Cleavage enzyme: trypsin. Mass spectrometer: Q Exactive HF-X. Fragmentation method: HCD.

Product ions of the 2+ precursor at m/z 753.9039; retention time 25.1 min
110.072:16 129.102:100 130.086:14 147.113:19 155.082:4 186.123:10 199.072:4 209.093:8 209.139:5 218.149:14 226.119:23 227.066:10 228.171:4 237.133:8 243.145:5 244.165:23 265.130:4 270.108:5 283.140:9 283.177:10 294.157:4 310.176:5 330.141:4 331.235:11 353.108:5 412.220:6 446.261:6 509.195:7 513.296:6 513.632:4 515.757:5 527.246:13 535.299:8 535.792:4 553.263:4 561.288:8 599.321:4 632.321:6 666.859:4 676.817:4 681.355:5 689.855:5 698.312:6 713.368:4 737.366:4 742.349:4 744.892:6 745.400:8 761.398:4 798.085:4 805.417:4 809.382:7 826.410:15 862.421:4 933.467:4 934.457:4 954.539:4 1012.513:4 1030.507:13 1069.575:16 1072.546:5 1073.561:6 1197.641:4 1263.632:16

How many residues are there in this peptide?
Peptide length = 13 residues.

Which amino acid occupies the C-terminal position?
Lysine, K.

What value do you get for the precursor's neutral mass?
The expression (m/z − 1.00728) × 2 evaluates to 1505.793 Da.

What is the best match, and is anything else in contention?
SGANINRIKDQYK
Conf.: 99%

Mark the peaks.
y1-H2O	129.102
y1-NH3	130.086
y1	147.113
y2	310.176
b4	330.141
y4	553.263
b11++	599.321
y5	681.355
b7	713.368
parent-H2O++	744.892
parent-H2O++ isotope	745.400
b9	954.539
b10	1069.575
b11	1197.641

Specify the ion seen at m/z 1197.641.
m/z 1197.641 is labelled b11, which refers to the first 11 residues (SGANINRIKDQ), charge 1+.

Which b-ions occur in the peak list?
b4, b7, b9, b10 and b11.

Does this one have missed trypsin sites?
2 (after R7 and K9).